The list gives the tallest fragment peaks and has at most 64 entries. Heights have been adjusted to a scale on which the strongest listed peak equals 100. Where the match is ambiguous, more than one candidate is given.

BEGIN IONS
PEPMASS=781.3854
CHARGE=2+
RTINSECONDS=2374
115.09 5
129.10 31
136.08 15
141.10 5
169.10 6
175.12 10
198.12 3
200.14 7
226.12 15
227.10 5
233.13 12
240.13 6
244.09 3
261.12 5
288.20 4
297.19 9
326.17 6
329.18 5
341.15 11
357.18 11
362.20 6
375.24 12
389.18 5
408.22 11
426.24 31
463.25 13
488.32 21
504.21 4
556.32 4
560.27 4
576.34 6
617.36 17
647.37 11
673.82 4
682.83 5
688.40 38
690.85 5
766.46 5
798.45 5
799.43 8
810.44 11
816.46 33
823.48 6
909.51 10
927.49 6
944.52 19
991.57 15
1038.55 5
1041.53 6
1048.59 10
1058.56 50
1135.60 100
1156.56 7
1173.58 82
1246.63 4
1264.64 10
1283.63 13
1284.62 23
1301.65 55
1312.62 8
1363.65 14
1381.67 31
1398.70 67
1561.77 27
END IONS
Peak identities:
  175.12 y1
  288.20 y2
  375.24 y3
  488.32 y4
  617.36 y5
  688.40 y6
  816.46 y7
  944.52 y8
  1058.56 y9
  1173.58 y10
  1301.65 y11
  1398.70 y12
  261.12 b2
  389.18 b3
  504.21 b4
  798.45 y7-H2O
  799.43 y7-NH3
  927.49 y8-NH3
  1041.53 y9-NH3
  1156.56 y10-NH3
  1283.63 y11-H2O
  1284.62 y11-NH3
  1381.67 y12-NH3
  690.85 y12-H2O 2+
  233.13 a2
  1561.77 prec
  198.12 PQ-CO internal
  226.12 PQ internal
  244.09 QD internal
  341.15 PQD internal
  136.08 Y immonium
Peptide candidates:
  YPQDNQQAELSLR (secure)
Modified residues: none
Molecular formula: C66H104N20O24
Calculated mass: 1560.7532 Da
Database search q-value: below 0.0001
Precursor neutral mass: 1560.756 Da

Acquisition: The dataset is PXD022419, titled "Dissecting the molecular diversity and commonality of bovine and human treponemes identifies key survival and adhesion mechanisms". Digestion: trypsin. Instrument used: Q Exactive.